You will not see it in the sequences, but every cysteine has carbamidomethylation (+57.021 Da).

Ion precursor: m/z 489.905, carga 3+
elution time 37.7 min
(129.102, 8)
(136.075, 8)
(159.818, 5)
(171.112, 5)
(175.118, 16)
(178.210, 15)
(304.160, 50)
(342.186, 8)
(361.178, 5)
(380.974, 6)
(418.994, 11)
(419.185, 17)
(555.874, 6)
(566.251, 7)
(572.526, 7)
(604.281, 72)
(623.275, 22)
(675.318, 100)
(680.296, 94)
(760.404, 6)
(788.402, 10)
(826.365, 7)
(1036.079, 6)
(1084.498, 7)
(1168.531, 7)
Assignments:
| m/z | ion |
|---|---|
| 171.11 | int. IG |
| 175.12 | y1 |
| 304.16 | y2 |
| 342.19 | b3 |
| 419.19 | y3 |
| 566.25 | y4 |
| 604.28 | b5 |
| 623.28 | y5 |
| 675.32 | b6 |
| 680.30 | y6 |
| 760.40 | a7 |
| 788.40 | b7 |
ID: RNAFDAIGGFDER
Match confidence: 0.99
Mods: none
Formula: C63H94N20O21
Matched intensity: 81%
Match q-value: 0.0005
Precursor neutral mass: 1466.693 Da

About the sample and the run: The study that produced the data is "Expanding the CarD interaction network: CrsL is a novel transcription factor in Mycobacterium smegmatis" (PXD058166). Sample species: Mycolicibacterium smegmatis. Sample conditions: material: cells; genotype: CarD-FLAG; treatment: anhydrotetracycline induction; dose: 1 ng/mL anhydrotetracycline; time: stationary phase (24 h); medium: Middlebrook 7H9 with 0.2% glycerol and 0.05% Tween 80; extract: anti-FLAG immunoprecipitation eluate. The sample was digested using trypsin. Tandem mass spectra were obtained on Orbitrap Fusion Lumos by means of HCD fragmentation.